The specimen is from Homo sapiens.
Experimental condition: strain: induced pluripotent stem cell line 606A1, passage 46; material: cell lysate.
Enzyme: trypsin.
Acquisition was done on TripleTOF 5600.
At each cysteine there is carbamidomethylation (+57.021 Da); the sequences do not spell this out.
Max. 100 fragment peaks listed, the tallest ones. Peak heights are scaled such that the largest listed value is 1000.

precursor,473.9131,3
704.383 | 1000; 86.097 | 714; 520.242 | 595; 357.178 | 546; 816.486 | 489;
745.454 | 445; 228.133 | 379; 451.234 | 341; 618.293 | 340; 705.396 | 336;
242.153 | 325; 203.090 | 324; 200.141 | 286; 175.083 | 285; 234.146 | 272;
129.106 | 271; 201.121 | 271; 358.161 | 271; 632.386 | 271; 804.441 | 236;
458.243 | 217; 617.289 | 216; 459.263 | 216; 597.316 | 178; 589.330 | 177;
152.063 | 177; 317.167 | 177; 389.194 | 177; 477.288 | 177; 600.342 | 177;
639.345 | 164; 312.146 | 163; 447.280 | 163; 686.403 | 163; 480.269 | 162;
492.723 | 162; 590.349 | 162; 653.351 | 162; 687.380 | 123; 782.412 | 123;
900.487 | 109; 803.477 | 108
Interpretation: NIEYPVDLEISK 99%
PTMs: none
Elemental formula: C64H102N14O22
Mass error: -8.3 ppm
Share of listed intensity explained: 39%
Bond coverage: 7 of 11
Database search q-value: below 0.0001
Protein's organism: Homo sapiens
Order not shown by the fragments: D7-I10, S11-K12
Fragment annotation: 86.097 [Imm-L/I]; 200.141 [a2]; 228.133 [b2]; 234.146 [y2]; 357.178 [b3]; 358.161 [DLE internal]; 520.242 [b4]; 617.289 [b5]; 653.351 [y11++]; 704.383 [y6]; 900.487 [y8]